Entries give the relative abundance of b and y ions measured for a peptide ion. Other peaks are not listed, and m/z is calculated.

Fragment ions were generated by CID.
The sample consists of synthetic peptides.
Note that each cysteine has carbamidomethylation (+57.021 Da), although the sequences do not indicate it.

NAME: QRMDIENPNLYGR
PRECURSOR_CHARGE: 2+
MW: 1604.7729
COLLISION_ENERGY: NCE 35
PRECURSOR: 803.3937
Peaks
'232.1404': 1 <y2+>
'285.1670': 5 <b2+>
'360.1954': 1 <y6++>
'387.1842': 1 <b6++>
'395.2037': 4 <y3+>
'416.2075': 3 <b3+>
'417.2169': 1 <y7++>
'444.2056': 1 <b7++>
'492.7320': 1 <b8++>
'508.2878': 4 <y4+>
'531.2344': 56 <b4+>
'538.2802': 1 <y9++>
'606.2955': 4 <b10++>
'622.3307': 3 <y5+>
'644.3185': 8 <b5+>
'661.3139': 9 <y11++>
'716.3379': 4 <b12++>
'719.3835': 33 <y6+>
'739.3644': 13 <y12++>
'773.3610': 41 <b6+>
'833.4265': 63 <y7+>
'887.4040': 20 <b7+>
'962.4690': 21 <y8+>
'984.4567': 2 <b8+>
'1075.5531': 100 <y9+>
'1098.4996': 5 <b9+>
'1190.5801': 8 <y10+>
'1211.5837': 9 <b10+>
'1321.6205': 20 <y11+>
'1374.6471': 2 <b11+>
'1431.6686': 11 <b12+>
'1477.7217': 4 <y12+>

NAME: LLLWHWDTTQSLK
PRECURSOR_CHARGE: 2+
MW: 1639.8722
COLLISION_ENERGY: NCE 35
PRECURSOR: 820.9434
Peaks
'260.1969': 2 <y2+>
'339.1951': 1 <y6++>
'340.2595': 2 <b3+>
'347.2289': 3 <y3+>
'396.7085': 1 <y7++>
'425.2421': 1 <b6++>
'475.2875': 2 <y4+>
'526.3388': 3 <b4+>
'533.2795': 2 <b8++>
'558.2776': 6 <y9++>
'576.3351': 3 <y5+>
'583.8033': 3 <b9++>
'647.8326': 4 <b10++>
'651.3173': 9 <y10++>
'663.3977': 6 <b5+>
'677.3828': 8 <y6+>
'691.3486': 7 <b11++>
'707.8593': 14 <y11++>
'747.8906': 10 <b12++>
'764.4014': 26 <y12++>
'792.4098': 100 <y7+>
'849.4770': 4 <b6+>
'964.5040': 12 <b7+>
'978.4891': 20 <y8+>
'1065.5516': 6 <b8+>
'1115.5480': 19 <y9+>
'1166.5994': 7 <b9+>
'1294.6578': 1 <b10+>
'1301.6273': 5 <y10+>
'1381.6899': 3 <b11+>
'1414.7114': 1 <y11+>
'1494.7739': 4 <b12+>
'1527.7954': 1 <y12+>

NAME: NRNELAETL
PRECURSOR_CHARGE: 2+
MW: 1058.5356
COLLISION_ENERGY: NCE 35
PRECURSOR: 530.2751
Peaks
'233.1496': 40 <y2+>
'271.1513': 2 <b2+>
'314.1641': 1 <b5++>
'349.6826': 1 <b6++>
'362.1922': 15 <y3+>
'385.1942': 1 <b3+>
'414.2039': 5 <b7++>
'433.2293': 11 <y4+>
'464.7278': 100 <b8++>
'473.2536': 1 <y8++>
'514.2368': 5 <b4+>
'546.3134': 3 <y5+>
'627.3209': 29 <b5+>
'675.3560': 1 <y6+>
'698.3580': 45 <b6+>
'789.3989': 2 <y7+>
'827.4006': 74 <b7+>
'928.4483': 12 <b8+>
'945.5000': 1 <y8+>